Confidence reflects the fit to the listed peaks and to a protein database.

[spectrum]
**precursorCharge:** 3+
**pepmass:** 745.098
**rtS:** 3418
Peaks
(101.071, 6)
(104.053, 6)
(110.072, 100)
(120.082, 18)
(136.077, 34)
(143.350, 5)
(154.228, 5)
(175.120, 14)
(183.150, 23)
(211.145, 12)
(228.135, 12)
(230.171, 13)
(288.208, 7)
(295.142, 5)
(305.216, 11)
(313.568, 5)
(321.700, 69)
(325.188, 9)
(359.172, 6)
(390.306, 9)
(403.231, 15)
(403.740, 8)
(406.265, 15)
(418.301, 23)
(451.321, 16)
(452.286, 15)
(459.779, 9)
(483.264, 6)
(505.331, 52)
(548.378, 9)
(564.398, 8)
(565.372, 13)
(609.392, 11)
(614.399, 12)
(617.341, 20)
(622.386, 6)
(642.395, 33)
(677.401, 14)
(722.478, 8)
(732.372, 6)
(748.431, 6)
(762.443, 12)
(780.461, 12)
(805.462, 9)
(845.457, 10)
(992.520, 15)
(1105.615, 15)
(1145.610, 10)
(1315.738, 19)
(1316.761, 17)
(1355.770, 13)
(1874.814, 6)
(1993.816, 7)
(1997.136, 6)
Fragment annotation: y1 +R at 175.120 | y5 at 617.341 | y6 +D at 732.372 | y7 +I at 845.457 | y8 +F at 992.520 | y9 +L at 1105.615 | y11 +PI at 1315.738 | b1 +(+304.21)-T at 406.265 | b2 +V at 505.331 | b3 +H at 642.395 | b3++ at 321.700 | b4 +Y at 805.462 | b4++ at 403.231 | b5++ +L at 459.779 | y3-NH3 at 359.172 | a3 at 614.399 | internal LP-CO at 183.150 | internal LP at 211.145 | immonium Q at 101.071 | immonium H at 110.072 | immonium F at 120.082 | immonium Y at 136.077 | intact tag at 305.216
Rank 1: (+304.21)-TVHYLPILFIDQLSNR, probability 99%
Molecular formula: C98[13C]7H166N24[15N]2O27
Calculated monoisotopic mass: 2232.2591 Da
Backbone bonds with an ion: 11 of 15
Protein match: Lipid scramblase CLPTM1L (Clptm1l, Q8BXA5)
Protein positions: 207-222
Stretches of unproven order: P6-I7, Q12-N15

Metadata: Source species: Mus musculus. Recorded for this sample: material: medial prefrontal cortex. Protease used: trypsin. Spectra were acquired on Orbitrap Fusion Lumos.